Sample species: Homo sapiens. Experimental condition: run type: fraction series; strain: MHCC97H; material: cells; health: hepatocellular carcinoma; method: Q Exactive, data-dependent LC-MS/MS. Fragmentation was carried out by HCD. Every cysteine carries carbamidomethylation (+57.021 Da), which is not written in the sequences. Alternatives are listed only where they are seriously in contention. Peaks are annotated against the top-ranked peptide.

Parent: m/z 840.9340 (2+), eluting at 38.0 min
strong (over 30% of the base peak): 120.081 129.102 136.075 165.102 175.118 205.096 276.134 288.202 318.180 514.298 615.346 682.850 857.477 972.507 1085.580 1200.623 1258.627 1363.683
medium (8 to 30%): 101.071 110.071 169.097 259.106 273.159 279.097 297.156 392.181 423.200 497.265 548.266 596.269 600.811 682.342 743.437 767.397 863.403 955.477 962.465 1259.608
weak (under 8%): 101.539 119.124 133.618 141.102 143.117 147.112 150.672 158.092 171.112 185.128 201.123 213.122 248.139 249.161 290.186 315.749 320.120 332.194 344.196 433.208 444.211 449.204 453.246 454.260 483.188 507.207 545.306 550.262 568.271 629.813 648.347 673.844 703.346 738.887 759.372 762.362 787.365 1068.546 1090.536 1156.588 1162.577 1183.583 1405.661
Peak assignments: y1 (175.12), y2 (288.20), y4 (514.30), y5 (615.35), y6 (743.44), y7 (857.48), y8 (972.51), y9 (1085.58), y10 (1200.62), y10++ (600.81), y11 (1363.68), y11++ (682.34), y12++ (738.89), y13++ (767.40), b2 (205.10), b3 (318.18), b5 (596.27), y1-NH3 (158.09), y4-NH3 (497.27), y8-NH3 (955.48), y10-NH3 (1183.58), a3 (290.19), a5 (568.27), internal-GI-CO (143.12), internal-GI (171.11), internal-YD (279.10), internal-IYD (392.18), internal-GIYD (449.20), internal-YDID (507.21), immonium F (120.08), immonium Y (136.08)
Best match: FGIYDIDNKTPELR - firm, 99%
Modifications: none
Molecular formula: C76H117N19O24
Intensity explained: 63%
Cleavages seen: 12 of 13
Source protein: Copine-1 (CPNE1, Q99829)
Residues: 76-89
Stretches of unproven order: P11-E12
Likely interfering peptide: FQFPAQVTDVSENAK [z=2] - y1 (147.11), b2 (276.13), y3 (332.19), b3 (423.20), y5 (548.27), y7 (762.36), y8 (863.40), y10 (1090.54), y12 (1258.63)